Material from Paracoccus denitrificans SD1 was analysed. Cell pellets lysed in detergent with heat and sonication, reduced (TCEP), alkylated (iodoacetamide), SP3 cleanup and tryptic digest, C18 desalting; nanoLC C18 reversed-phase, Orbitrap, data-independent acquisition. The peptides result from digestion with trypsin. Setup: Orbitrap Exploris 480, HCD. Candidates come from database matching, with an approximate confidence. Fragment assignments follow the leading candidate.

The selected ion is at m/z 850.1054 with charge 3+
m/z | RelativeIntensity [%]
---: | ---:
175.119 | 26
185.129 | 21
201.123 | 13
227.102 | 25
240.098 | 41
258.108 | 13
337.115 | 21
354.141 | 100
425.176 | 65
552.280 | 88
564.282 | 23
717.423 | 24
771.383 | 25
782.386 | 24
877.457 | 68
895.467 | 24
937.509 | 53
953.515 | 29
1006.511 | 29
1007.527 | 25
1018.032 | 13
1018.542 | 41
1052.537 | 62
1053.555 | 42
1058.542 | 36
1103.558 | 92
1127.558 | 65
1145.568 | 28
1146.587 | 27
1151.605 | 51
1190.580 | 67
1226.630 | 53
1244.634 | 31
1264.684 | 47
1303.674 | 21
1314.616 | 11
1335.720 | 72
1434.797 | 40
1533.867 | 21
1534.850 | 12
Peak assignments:
175.119 → y1+
717.423 → y6+
937.509 → y8+
1052.537 → y9+
1151.605 → y10+
1264.684 → y11+
1335.720 → y12+
1434.797 → y13+
1533.867 → y14+
953.515 → y18++
1018.032 → y19++
1053.555 → y20++
258.108 → b2+
240.098 → b2-H2O+
354.141 → b3-H2O+
425.176 → b4-H2O+
185.129 → AL internal
Top candidate: EQNAAESGDIVVALVDGYEATLKR (probable, 90%)
Chemical formula: C109H178N30O40 | Precursor error: +5.0 ppm | Intensity explained: 46% | Backbone bonds with an ion: 13 of 23 | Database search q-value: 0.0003 | Source protein: LexA repressor (lexA, A1B3Z0) | Measured neutral mass: 2547.294 Da | Residues the ladder does not order: E1-Q2, N3-A4, S7-I10, G17-Y18, E19-K23